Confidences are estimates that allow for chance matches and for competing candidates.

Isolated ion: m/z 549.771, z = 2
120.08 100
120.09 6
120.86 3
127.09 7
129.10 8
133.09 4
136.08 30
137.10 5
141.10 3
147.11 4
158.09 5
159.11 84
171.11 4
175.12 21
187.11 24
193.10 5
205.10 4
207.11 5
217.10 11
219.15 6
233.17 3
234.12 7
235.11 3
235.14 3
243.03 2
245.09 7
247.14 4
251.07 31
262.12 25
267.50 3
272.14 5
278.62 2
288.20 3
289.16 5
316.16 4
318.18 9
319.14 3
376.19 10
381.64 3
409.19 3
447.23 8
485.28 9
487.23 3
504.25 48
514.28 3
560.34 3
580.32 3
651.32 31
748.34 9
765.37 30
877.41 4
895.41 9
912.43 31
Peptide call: SVFNFGASNR (99%)
Modified residues: none
Monoisotopic mass: 1097.5254 Da
Matched intensity: 72%
From protein: Alpha-glucosidase (GCM10007049_02960, A0A918PKW6)
Observed mass: 1097.527 Da
Residues the ladder does not order: S1-V2
Fragment matches:
- Imm-F, 120.08
- y(1)-NH3, 158.09
- a(2), 159.11
- y(1), 175.12
- b(2), 187.11
- internal FG, 205.10
- internal VF-CO, 219.15
- internal FN-CO, 234.12
- internal VF, 247.14
- internal FN, 262.12
- y(2)-NH3, 272.14
- y(2), 289.16
- b(3)-H2O, 316.16
- internal NFG, 319.14
- y(3), 376.19
- internal FNF, 409.19
- y(4), 447.23
- y(5)-NH3, 487.23
- y(5), 504.25
- y(6), 651.32
- y(7)-NH3, 748.34
- y(7), 765.37
- y(8)-NH3, 895.41
- y(8), 912.43

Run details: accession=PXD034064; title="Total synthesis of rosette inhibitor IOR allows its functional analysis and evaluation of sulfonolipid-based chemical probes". Protein digestion was performed with trypsin.